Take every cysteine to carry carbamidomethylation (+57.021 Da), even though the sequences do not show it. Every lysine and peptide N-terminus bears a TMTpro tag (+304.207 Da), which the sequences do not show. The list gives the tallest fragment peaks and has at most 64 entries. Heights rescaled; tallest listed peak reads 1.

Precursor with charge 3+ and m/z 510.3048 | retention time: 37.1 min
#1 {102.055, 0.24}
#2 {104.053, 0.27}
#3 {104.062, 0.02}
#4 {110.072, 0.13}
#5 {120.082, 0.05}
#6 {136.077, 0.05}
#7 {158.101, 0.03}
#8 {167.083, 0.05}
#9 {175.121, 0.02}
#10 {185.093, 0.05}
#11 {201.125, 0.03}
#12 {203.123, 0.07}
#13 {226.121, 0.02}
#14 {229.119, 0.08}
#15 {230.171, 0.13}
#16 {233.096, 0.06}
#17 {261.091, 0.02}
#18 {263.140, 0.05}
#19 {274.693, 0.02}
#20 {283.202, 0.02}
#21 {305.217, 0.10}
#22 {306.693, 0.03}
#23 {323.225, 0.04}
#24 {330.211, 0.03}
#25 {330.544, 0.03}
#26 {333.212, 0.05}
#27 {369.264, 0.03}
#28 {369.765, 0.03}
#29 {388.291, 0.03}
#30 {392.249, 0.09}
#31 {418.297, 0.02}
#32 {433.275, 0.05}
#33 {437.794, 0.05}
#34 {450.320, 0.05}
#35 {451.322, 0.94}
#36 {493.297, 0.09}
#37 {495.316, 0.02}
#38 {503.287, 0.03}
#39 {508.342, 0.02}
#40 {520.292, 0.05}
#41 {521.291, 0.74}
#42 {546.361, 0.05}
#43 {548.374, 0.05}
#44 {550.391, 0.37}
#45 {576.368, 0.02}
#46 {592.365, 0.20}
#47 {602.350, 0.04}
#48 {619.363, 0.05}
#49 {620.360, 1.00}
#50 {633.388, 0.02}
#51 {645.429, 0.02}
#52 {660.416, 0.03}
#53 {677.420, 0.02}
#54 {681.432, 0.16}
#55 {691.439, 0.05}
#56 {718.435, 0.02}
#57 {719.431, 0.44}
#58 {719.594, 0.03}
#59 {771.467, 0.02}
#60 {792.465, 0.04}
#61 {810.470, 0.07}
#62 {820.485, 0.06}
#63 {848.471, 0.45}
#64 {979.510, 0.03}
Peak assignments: 451.32 -> y1, 550.39 -> y2, 681.43 -> y3, 810.47 -> y4, 392.25 -> b1, 521.29 -> b2, 620.36 -> b3, 719.43 -> b4, 848.47 -> b5, 979.51 -> b6, 792.47 -> y4-H2O, 602.35 -> b3-H2O, 493.30 -> a2, 592.37 -> a3, 691.44 -> a4, 201.13 -> int. EV-CO, 229.12 -> int. EV, 233.10 -> int. EM-CO, 261.09 -> int. EM, 102.06 -> imm E, 104.05 -> imm M, 305.22 -> tag ion
Peptide call: SEVVEMVK
Probability: 99%
Mods: only the fixed ones; Intensity explained: 77%; Species: Mus musculus; Precursor neutral mass: 1527.893 Da

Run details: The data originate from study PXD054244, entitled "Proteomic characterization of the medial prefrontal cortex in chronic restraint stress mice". Sample species: Mus musculus. Experimental condition: material: medial prefrontal cortex. Digestion: trypsin. Which instrument? Orbitrap Fusion Lumos.